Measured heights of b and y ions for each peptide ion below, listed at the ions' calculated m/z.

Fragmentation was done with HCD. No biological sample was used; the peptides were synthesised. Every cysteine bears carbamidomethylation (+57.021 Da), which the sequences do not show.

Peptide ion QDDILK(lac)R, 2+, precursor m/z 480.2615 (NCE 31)
175.119 / 50.7 = y1, 301.205 / 5.2 = y4²⁺,
358.719 / 0.1 = y5²⁺, 359.120 / 5.8 = b3,
375.235 / 48.2 = y2, 488.319 / 100.0 = y3,
601.403 / 24.0 = y4, 716.430 / 37.7 = y5,
785.404 / 1.4 = b6, 831.457 / 13.5 = y6

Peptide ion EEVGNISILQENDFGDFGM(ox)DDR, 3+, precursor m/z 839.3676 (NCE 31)
175.119 / 74.5 = y1, 259.092 / 18.5 = b2,
290.146 / 84.9 = y2, 358.161 / 15.7 = b3,
378.653 / 16.2 = y6²⁺, 405.173 / 13.0 = y3,
415.182 / 8.1 = b4, 529.225 / 24.7 = b5,
609.230 / 99.0 = y5, 642.309 / 8.8 = b6,
729.341 / 5.2 = b7, 756.298 / 34.8 = y6,
837.839 / 2.6 = y14²⁺, 842.425 / 13.4 = b8,
871.325 / 48.8 = y7, 928.346 / 100.0 = y8,
937.897 / 7.4 = y16²⁺, 955.509 / 17.2 = b9,
1075.415 / 1.9 = y9, 1190.442 / 52.7 = y10,
1212.611 / 4.0 = b11, 1304.485 / 22.8 = y11,
1561.586 / 3.4 = y13

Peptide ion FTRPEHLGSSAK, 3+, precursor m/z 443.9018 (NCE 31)
147.113 / 100.0 = y1, 218.150 / 18.4 = y2,
225.121 / 4.3 = y5²⁺, 281.663 / 2.7 = y6²⁺,
305.182 / 4.0 = y3, 350.193 / 5.7 = y7²⁺,
384.693 / 41.0 = b6²⁺, 405.224 / 5.2 = b3,
441.235 / 8.9 = b7²⁺, 449.235 / 48.0 = y5,
463.241 / 4.3 = y9²⁺, 469.746 / 14.1 = b8²⁺,
513.262 / 11.8 = b9²⁺, 541.291 / 6.5 = y10²⁺,
556.778 / 15.7 = b10²⁺, 562.320 / 19.4 = y6,
591.815 / 24.9 = y11²⁺, 631.320 / 31.1 = b5,
699.378 / 3.3 = y7, 768.379 / 20.6 = b6,
828.421 / 0.7 = y8, 881.463 / 1.6 = b7,
925.474 / 1.0 = y9

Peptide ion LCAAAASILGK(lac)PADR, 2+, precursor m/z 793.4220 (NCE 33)
175.119 / 44.6 = y1, 290.146 / 4.5 = y2,
361.183 / 1.8 = y3, 458.236 / 87.5 = y4,
658.352 / 17.8 = y5, 715.373 / 100.0 = y6,
828.457 / 88.3 = y7, 941.541 / 37.2 = y8,
1028.573 / 95.5 = y9, 1099.611 / 88.7 = y10,
1170.648 / 62.4 = y11, 1241.685 / 38.9 = y12,
1312.722 / 58.6 = y13

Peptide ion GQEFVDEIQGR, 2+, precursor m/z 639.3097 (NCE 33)
175.119 / 88.3 = y1, 186.087 / 73.5 = b2,
232.140 / 24.4 = y2, 315.130 / 33.1 = b3,
360.199 / 16.1 = y3, 462.198 / 8.7 = b4,
473.283 / 21.5 = y4, 602.326 / 44.0 = y5,
717.353 / 100.0 = y6, 816.421 / 67.7 = y7,
963.489 / 64.2 = y8, 1092.532 / 59.8 = y9

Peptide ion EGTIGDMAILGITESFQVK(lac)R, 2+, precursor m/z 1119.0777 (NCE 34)
175.119 / 21.7 = y1, 187.071 / 4.1 = b2,
288.119 / 10.7 = b3, 375.235 / 6.9 = y2,
474.303 / 5.4 = y3, 602.362 / 8.2 = y4,
704.292 / 2.7 = b7, 749.430 / 4.2 = y5,
775.329 / 9.9 = b8, 836.462 / 22.1 = y6,
965.505 / 11.4 = y7, 1066.553 / 41.9 = y8,
1179.637 / 18.6 = y9, 1236.658 / 100.0 = y10,
1349.742 / 81.3 = y11, 1462.826 / 40.6 = y12,
1533.864 / 24.7 = y13, 1664.904 / 8.5 = y14,
1779.931 / 7.5 = y15, 1836.952 / 8.1 = y16

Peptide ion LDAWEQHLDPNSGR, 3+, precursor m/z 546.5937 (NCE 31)
175.119 / 39.8 = y1, 229.118 / 53.1 = b2,
300.155 / 2.3 = b3, 448.223 / 9.7 = y8²⁺,
512.252 / 5.5 = y9²⁺, 530.268 / 100.0 = y5,
576.773 / 5.4 = y10²⁺, 645.295 / 31.8 = y6,
660.304 / 0.9 = b11²⁺, 669.813 / 14.4 = y11²⁺,
705.331 / 12.0 = y12²⁺, 743.336 / 0.8 = b6,
758.379 / 12.6 = y7, 762.845 / 42.2 = y13²⁺,
880.395 / 9.2 = b7, 895.438 / 18.9 = y8,
1023.497 / 4.1 = y9, 1152.539 / 2.1 = y10